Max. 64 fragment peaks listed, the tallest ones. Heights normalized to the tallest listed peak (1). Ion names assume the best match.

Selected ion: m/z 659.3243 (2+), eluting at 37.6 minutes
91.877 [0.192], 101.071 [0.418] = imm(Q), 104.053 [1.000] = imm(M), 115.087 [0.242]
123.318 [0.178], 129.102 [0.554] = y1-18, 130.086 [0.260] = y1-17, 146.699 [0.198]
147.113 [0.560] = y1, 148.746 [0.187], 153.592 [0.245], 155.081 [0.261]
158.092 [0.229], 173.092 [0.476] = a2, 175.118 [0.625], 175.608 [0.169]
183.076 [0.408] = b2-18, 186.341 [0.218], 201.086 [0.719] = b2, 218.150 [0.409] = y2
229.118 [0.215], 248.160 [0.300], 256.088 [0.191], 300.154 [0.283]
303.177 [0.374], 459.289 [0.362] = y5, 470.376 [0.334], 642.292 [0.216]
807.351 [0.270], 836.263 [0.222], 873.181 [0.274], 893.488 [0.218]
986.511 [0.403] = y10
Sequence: EAMGQDNLAAVAK
Est. probability: 0.90
Runners-up: n/a
Modified residues: none; Molecular formula: C54H92N16O20S; Precursor mass error: -4.1 ppm; Explained intensity: 50%; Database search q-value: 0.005; Precursor neutral mass: 1316.634 Da

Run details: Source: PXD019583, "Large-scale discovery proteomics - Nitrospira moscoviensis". The sample is from Nitrospira moscoviensis. Sample details: run type: fraction series; strain: M-1; genome: NZ_CP011801.1; material: cells; medium: NOB mineral salts medium with nitrite; setting: membrane bioreactor, steady state; extract: soluble protein fraction, high pH reversed-phase fractionated; fraction: high pH fraction 2. Cleaved with trypsin. The peptides were measured on Q Exactive.